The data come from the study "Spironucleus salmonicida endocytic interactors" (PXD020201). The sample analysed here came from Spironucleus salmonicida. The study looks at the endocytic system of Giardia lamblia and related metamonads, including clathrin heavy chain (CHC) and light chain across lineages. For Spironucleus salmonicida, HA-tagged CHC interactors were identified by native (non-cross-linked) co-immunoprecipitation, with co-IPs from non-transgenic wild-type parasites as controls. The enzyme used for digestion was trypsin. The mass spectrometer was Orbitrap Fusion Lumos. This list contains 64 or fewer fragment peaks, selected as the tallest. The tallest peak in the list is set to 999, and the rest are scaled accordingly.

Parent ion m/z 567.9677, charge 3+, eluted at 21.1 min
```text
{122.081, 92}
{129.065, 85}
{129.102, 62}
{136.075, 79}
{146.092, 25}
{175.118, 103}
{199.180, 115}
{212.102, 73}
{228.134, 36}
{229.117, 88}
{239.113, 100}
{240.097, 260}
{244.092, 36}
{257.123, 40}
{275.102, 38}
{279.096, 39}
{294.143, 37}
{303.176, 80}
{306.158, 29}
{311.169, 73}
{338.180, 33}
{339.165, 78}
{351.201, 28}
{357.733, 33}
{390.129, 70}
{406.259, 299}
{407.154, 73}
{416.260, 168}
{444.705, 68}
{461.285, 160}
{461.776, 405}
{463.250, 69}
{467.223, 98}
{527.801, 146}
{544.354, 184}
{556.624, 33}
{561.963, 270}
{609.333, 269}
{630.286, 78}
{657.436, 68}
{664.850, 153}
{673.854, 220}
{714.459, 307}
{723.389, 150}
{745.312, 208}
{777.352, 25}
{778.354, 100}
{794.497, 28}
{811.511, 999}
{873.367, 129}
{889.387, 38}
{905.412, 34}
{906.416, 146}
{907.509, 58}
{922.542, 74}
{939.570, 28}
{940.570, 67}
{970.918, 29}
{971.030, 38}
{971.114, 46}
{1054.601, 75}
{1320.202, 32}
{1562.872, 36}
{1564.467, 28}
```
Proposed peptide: QQVEYDQPGLKLQR (99%)
PTMs: none | Molecular formula: C74H120N22O24 | Explained intensity: 75% | Bonds covered: 12 of 13 | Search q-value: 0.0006 | Observed mass: 1700.881 Da | Order not fixed by the main ion series: none
Fragment assignments: {"175.118": "y1 +R", "303.176": "y2 +Q", "416.260": "y3 +L", "544.354": "y4 +K", "657.436": "y5 +L", "714.459": "y6 +G", "357.733": "y6²⁺", "811.511": "y7 +P", "406.259": "y7²⁺", "939.570": "y8 +Q", "1054.601": "y9 +D", "527.801": "y9²⁺", "609.333": "y10²⁺ +Y", "673.854": "y11²⁺ +E", "723.389": "y12²⁺ +V", "257.123": "b2 +QQ", "922.542": "y8-NH3", "461.776": "y8-NH3²⁺", "664.850": "y11-H2O²⁺", "239.113": "b2-H2O", "240.097": "b2-NH3", "338.180": "b3-H2O", "339.165": "b3-NH3", "467.223": "b4-H2O", "630.286": "b5-H2O", "745.312": "b6-H2O", "873.367": "b7-H2O", "561.963": "p-H2O³⁺", "228.134": "int QV", "229.117": "int VE", "244.092": "int DQ", "279.096": "int YD", "407.154": "int YDQ", "136.075": "imm Y"}